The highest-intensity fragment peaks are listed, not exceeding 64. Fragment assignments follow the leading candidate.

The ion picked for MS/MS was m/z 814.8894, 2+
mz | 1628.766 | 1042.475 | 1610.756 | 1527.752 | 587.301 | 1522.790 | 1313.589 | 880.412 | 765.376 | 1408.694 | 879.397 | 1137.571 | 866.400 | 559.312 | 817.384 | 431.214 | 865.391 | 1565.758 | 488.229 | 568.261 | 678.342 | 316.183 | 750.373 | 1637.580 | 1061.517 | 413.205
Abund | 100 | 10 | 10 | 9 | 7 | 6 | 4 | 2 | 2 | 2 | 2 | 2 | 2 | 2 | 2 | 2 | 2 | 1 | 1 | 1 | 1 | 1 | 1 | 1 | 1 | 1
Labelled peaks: 568.261: y4; 879.397: y7 +DPV; 1042.475: y8 +Y; 1313.589: y11 +DGV; 316.183: b2 +K[hydroxyisobutyryl]T; 431.214: b3 +D; 488.229: b4 +G; 587.301: b5 +V; 750.373: b6 +Y; 865.391: b7 +D; 1061.517: b9 +PV; 413.205: b3-H2O; 559.312: a5; 1628.766: parent
Likeliest peptide: K[hydroxyisobutyryl]TDGVYDPVEYEK - strong
Mods: hydroxyisobutyrylation on K1; Calculated monoisotopic mass: 1627.7617 Da; Mass error: +1.5 ppm; Share of listed intensity explained: 76%; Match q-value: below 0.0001; Neutral mass: 1627.764 Da; Order not shown by the fragments: K1-T2, P8-V9, E10-K13

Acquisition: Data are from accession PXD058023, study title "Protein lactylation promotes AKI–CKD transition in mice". The sample was obtained from Mus musculus. Conditions of this sample: material: kidney. Proteins were proteolysed with trypsin. Instrument | timsTOF Pro. Fragments with a clear isotope pattern were recalculated as singly charged ions.